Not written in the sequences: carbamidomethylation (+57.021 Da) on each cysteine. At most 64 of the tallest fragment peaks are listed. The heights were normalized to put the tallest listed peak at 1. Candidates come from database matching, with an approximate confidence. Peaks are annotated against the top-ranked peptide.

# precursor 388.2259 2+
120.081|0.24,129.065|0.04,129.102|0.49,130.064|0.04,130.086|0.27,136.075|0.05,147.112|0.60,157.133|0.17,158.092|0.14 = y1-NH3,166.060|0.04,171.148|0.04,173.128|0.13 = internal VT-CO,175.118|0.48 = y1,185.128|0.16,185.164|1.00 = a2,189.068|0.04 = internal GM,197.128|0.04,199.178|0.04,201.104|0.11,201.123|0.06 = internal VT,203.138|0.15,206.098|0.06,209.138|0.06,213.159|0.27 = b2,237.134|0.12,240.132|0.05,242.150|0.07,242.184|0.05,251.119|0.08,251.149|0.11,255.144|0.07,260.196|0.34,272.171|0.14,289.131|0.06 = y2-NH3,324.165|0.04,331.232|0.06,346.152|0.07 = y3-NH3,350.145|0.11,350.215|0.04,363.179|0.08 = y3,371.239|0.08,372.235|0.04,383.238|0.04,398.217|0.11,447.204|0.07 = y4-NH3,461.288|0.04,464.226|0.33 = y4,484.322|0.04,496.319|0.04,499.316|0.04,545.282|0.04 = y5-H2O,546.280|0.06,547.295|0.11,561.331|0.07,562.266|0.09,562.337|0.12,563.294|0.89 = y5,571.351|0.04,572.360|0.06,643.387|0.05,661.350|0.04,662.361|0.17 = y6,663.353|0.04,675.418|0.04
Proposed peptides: {"LVVTGMR": "99%"}
Modified residues: none
Formula: C33H62N10O9S
Monoisotopic mass: 774.4422 Da
Precursor mass error: -6.4 ppm
Bond coverage: 5 of 6
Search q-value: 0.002
Species: Mus musculus
Order taken from the database: G5-M6

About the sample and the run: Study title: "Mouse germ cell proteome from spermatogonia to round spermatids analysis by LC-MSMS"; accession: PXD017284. This sample is of Mus musculus origin. Sample details: material: male germ cells; fraction: fraction 5. Protein cleavage by trypsin. Spectra were acquired by HCD fragmentation; the instrument was Q Exactive HF.